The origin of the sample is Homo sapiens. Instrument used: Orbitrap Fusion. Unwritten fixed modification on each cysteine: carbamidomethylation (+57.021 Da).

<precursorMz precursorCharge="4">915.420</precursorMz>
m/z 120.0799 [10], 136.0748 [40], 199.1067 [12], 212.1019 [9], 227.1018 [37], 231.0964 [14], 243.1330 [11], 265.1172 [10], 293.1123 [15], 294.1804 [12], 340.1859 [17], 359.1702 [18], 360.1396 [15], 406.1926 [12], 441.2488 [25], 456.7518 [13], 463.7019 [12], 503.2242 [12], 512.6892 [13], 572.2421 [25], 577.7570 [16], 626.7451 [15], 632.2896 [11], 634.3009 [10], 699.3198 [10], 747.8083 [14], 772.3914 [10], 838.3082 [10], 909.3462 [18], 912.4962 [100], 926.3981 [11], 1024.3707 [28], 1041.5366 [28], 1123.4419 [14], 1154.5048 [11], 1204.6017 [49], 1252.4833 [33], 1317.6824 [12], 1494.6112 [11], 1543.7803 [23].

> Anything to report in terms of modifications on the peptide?
Yes, the peptide is modified: phosphorylation on S6.

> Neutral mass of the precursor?
3657.651 Da, the result of (m/z minus 1.00728) times 4.

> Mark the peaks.
m/z 120.0799: imm(F)
m/z 136.0748: imm(Y)
m/z 199.1067: internal EP-CO
m/z 212.1019: internal PN
m/z 227.1018: internal EP
m/z 231.0964: internal TE
m/z 243.1330: internal EI
m/z 265.1172: internal EY-CO
m/z 293.1123: internal EY
m/z 294.1804: y2
m/z 340.1859: internal PEI
m/z 359.1702: internal PNF
m/z 360.1396: internal TEE
m/z 406.1926: internal IEY
m/z 441.2488: y3
m/z 456.7518: y7^2
m/z 463.7019: b10-H3PO4^2
m/z 503.2242: b5
m/z 512.6892: b10^2
m/z 572.2421: b6-H3PO4
m/z 577.7570: b12-H3PO4^2
m/z 626.7451: b12^2
m/z 632.2896: internal PEIYE
m/z 634.3009: b13-H3PO4^2
m/z 747.8083: b14^2
m/z 772.3914: y12^2
m/z 838.3082: b8
m/z 909.3462: b9
m/z 912.4962: y7
m/z 926.3981: b10-H3PO4
m/z 1024.3707: b10
m/z 1041.5366: y8
m/z 1123.4419: b11
m/z 1154.5048: b12-H3PO4
m/z 1204.6017: y9
m/z 1252.4833: b12
m/z 1317.6824: y10
m/z 1494.6112: b14
m/z 1543.7803: y12

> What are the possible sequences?
SRGSDS[Phospho]PAADVEIEYVTEEPEIYEPNFIFFK 95%